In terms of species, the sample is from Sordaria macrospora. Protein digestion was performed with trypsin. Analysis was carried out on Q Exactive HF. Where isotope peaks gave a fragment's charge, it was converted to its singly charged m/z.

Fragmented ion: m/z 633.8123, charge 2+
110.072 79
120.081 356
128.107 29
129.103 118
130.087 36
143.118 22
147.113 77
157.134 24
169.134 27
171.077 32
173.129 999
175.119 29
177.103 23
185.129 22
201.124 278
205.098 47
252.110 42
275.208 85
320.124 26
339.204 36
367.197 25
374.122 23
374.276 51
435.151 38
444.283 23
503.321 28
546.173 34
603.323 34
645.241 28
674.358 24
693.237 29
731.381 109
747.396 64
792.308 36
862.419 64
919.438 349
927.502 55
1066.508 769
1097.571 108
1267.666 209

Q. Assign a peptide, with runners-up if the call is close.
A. SIFGDDEEVKK
Posterior probability: 0.99

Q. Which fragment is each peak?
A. a2 = 173.129, y9 = 1066.508, immonium F = 120.081, y8 = 919.438, b2 = 201.124, y1-H2O = 129.103, y2 = 275.208, y1 = 147.113, y7 = 862.419, y6 = 747.396, y3 = 374.276, FG internal = 205.098, FGDD internal = 435.151, y1-NH3 = 130.087, y4 = 503.321, FGD internal = 320.124, FG-CO internal = 177.103, DEE internal = 374.122

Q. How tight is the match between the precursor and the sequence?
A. The m/z calculates to 633.8142, so the error is -3.1 ppm.

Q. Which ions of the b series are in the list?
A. b2.

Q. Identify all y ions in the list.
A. y1, y2, y3, y4, y6, y7, y8 and y9.

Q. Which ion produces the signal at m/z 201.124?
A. mz=201.124; ion=b2; description=the first 2 residues (SI), charge 1+